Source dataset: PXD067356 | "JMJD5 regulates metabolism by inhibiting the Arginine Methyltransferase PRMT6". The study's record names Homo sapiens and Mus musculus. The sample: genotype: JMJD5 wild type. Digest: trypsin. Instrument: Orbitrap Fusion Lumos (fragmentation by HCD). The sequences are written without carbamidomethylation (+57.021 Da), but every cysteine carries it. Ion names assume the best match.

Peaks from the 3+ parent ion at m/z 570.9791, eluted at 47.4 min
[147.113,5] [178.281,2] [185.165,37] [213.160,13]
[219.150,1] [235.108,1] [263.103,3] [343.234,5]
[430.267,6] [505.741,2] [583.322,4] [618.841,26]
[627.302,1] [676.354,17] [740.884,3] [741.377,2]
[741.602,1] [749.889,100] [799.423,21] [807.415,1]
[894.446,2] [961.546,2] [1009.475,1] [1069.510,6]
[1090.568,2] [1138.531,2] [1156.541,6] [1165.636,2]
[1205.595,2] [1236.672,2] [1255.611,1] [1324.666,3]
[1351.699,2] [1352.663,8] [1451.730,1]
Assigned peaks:
  147.11 y1
  343.23 y3
  430.27 y4
  961.55 y8
  1165.64 y10
  583.32 y10 2+
  1236.67 y11
  618.84 y11 2+
  1351.70 y12
  676.35 y12 2+
  749.89 y13 2+
  799.42 y14 2+
  213.16 b2
  740.88 y13-H2O 2+
  741.38 y13-NH3 2+
  185.17 a2
  235.11 internal FD-CO
  263.10 internal FD
Peptide call: IVFDAGFFRVESPVK [99%]
Calculated monoisotopic mass: 1709.9141 Da; Precursor mass error: +0.8 ppm; Bonds covered: 9 of 14; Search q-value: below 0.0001; Source protein: Disks large-associated protein 5 (DLGAP5, Q15398); Residues: 607-621; Neutral mass: 1709.915 Da; Order taken from the database: G6-F7, F8-E11, P13-V14